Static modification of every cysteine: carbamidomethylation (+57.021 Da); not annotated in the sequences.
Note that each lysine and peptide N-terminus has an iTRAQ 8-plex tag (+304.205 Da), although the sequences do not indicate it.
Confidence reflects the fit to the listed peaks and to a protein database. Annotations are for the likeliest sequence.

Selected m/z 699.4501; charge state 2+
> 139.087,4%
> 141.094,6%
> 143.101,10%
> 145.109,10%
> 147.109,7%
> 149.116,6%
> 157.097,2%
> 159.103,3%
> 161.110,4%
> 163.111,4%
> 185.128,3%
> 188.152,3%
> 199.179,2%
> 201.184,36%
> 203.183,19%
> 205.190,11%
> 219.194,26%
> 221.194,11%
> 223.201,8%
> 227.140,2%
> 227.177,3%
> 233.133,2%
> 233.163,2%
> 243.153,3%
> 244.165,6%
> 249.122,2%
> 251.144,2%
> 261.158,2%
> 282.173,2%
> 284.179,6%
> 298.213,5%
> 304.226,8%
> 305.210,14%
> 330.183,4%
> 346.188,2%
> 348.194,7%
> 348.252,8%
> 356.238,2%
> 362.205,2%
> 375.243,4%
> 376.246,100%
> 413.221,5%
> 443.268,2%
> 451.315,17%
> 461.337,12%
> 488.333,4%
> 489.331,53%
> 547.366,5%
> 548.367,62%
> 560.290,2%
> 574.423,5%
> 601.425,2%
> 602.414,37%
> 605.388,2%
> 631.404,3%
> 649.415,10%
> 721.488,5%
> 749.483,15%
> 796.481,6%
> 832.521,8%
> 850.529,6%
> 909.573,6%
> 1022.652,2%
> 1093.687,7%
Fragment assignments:
mz,ion
376.246,b1
548.367,y2
489.331,b2
602.414,b3
451.315,y1
749.483,b4
305.210,whole tag
461.337,a2
649.415,y3
832.521,b5-18
348.252,a1
909.573,y5
850.529,b5
796.481,y4
721.488,a4
574.423,a3
631.404,y3-18
261.158,int LF
1022.652,y6
362.205,int LFT
233.163,int LF-28
249.122,int FT
Peptide: AILFTPK
Probability: 99%
Mods: only the fixed ones
Calculated monoisotopic mass: 1396.8903 Da
Matched intensity: 59%
Bonds covered: 6 of 6
Measured neutral mass: 1396.886 Da
Stretches of unproven order: none

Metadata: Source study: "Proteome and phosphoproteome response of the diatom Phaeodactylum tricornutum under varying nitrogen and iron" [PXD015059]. Organism: Phaeodactylum tricornutum. The sample: material: cells. The proteins had been digested by trypsin. The data come from LTQ Orbitrap Velos.